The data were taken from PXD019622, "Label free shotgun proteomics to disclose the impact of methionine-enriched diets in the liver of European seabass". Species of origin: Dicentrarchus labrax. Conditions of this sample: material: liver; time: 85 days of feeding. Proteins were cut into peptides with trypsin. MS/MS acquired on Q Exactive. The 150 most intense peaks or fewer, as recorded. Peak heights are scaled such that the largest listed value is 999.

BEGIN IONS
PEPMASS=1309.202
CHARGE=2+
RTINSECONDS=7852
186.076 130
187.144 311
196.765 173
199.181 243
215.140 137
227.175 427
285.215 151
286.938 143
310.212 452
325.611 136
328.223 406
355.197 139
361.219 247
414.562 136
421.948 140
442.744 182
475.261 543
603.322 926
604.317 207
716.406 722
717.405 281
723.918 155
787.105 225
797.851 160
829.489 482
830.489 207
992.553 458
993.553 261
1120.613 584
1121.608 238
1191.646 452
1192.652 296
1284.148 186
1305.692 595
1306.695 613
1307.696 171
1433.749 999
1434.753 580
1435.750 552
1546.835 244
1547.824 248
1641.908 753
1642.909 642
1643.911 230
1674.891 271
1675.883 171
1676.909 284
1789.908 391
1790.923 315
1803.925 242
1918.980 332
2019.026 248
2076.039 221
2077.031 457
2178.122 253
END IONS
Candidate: IITITGTQDQIQNAQYLLQNSVR
Assignment confidence: very high
Other possibilities: none close
Modifications: none
Formula: C113H189N33O38
Source protein: Heterogeneous nuclear ribonucleoprotein K (hnrpkl, A0A8P4G2A4)
Position in protein: 401-423
Observed mass: 2616.389 Da
Order not fixed by the main ion series: I4-T5, T7-Q8, S21-R23
Labelled peaks: IT-CO internal 187.144, a2 199.181, IT internal 215.140, b2 227.175, b3-H2O 310.212, b3 328.223, y3 361.219, y4 475.261, y5 603.322, y6 716.406, y6 iso1 717.405, y7 829.489, y7 iso1 830.489, y8 992.553, y8 iso1 993.553, y9 1120.613, y9 iso1 1121.608, y10 1191.646, y10 iso1 1192.652, y11 1305.692, y11 iso1 1306.695, y11 iso2 1307.696, y12 1433.749, y12 iso1 1434.753, y12 iso2 1435.750, y13 1546.835, y14 1674.891, y14 iso1 1675.883, y15 1789.908, y15 iso1 1790.923, y17 2019.026, y18 2076.039, y18 iso1 2077.031